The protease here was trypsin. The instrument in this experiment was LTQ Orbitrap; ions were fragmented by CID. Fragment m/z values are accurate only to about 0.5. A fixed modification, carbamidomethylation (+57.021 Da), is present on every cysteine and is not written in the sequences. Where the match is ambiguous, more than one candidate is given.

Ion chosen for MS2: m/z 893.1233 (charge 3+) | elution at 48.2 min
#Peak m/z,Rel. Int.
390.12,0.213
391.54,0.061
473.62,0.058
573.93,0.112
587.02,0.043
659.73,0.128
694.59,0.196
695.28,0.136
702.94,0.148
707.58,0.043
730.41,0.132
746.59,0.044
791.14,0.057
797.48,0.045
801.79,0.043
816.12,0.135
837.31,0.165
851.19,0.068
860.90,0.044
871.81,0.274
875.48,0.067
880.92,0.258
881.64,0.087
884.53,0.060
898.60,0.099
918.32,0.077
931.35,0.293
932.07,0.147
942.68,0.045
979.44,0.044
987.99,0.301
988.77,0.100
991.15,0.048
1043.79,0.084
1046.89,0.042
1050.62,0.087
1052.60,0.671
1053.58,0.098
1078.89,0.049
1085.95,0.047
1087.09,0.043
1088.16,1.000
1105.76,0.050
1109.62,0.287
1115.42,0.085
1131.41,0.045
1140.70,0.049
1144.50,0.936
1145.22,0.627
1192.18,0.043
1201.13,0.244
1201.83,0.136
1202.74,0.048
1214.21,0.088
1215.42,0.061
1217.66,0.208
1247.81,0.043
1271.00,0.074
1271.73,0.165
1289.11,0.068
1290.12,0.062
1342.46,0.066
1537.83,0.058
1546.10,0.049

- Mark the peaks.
  390.12 b3+
573.93 b5+
694.59 y12++
702.94 b6+
730.41 y13++
816.12 b7+
837.31 y15++
871.81 b16++ or y16-H2O++
880.92 y16++
931.35 y17++
987.99 y18++
1043.79 y19-NH3++ or y19-H2O++
1052.60 y19++
1078.89 y20-H2O++
1088.16 y20++
1144.50 y21++
1201.13 y22++
1217.66 b22++
1342.46 b13-H2O+

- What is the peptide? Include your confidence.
  M[+15.9949]EILAELTSTIAAPREELSQYAPK 90%

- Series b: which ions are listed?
  b3, b5, b6, b7 and b22.

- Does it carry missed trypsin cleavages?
  1, on the C-terminal side of R15.

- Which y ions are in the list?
  y12, y13, y15, y16, y17, y18, y19, y20, y21 and y22.

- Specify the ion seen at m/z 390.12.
  m/z 390.12 is b3+: the first 3 residues (MEI), charge 1+.